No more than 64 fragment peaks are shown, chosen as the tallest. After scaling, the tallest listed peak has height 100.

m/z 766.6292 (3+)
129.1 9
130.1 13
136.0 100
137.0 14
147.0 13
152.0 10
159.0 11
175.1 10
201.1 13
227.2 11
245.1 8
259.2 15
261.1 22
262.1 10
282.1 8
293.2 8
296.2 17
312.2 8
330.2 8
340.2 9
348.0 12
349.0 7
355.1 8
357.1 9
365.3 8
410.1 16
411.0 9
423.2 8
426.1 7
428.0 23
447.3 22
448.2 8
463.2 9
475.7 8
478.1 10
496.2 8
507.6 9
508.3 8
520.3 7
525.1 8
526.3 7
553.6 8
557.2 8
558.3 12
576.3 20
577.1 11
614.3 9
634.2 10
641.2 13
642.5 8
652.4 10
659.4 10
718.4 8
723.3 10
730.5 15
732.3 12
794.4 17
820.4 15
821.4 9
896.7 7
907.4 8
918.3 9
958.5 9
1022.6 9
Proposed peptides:
* S[+79.9663]PESLSS[+79.9663]PAMEDLAM[+15.9949]EWGGK 0.65
* S[+79.9663]PESLS[+79.9663]SPAMEDLAM[+15.9949]EWGGK 0.15
* SPESLS[+79.9663]S[+79.9663]PAMEDLAM[+15.9949]EWGGK 0.10
* SPES[+79.9663]LSS[+79.9663]PAMEDLAM[+15.9949]EWGGK 0.05
Observed mass: 2296.866 Da
Ions assigned, assuming the first: 147.0 y1, 261.1 y3, 447.3 y4, 576.3 y5, 723.3 y6, 794.4 y7, 907.4 y8, 1022.6 y9, 129.1 y1-H2O, 130.1 y1-NH3, 558.3 y5-H2O, 296.2 b3-H3PO4, 496.2 b5-H3PO4, 918.3 b9-H3PO4, 525.1 b10-H3PO4²⁺, 159.0 W immonium, 448.2 y4 M+1

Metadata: Organism of origin: Mus musculus. Mass spectrometer used: Orbitrap Fusion Lumos. Low-resolution MS/MS; allow 0.5 m/z on fragment masses.